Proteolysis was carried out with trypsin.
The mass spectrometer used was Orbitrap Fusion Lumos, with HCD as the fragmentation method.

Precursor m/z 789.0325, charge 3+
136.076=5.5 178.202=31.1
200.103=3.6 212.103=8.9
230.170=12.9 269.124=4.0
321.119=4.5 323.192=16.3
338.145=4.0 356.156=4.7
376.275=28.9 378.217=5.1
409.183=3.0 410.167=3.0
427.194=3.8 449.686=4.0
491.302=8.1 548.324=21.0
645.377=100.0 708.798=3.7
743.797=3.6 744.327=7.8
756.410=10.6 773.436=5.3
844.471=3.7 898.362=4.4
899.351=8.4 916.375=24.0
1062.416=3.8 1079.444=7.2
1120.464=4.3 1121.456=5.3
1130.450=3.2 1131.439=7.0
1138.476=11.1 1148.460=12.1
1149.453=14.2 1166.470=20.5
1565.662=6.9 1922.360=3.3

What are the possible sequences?
QQSREDGDYSPNGSAQPGDK[TMT6plex]
Confidence in the match: 99%

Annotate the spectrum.
y1	376.275
y2	491.302
y3	548.324
y4	645.377
y4 2+	323.192
y5	773.436
y6	844.471
b6	744.327
b8	916.375
b9	1079.444
b10	1166.470
y5-NH3	756.410
y5-H2O 2+	378.217
b8-H2O	898.362
b8-NH3	899.351
b8-H2O 2+	449.686
b9-NH3	1062.416
b10-H2O	1148.460
b10-NH3	1149.453
b13-H2O 2+	708.798
a10	1138.476
internal-AQ	200.103
internal-PN	212.103
internal-PNG	269.124
internal-SPNG	356.156
internal-PNGSA	427.194
imm Y	136.076
whole tag	230.170

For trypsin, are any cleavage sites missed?
1, C-terminal to R4.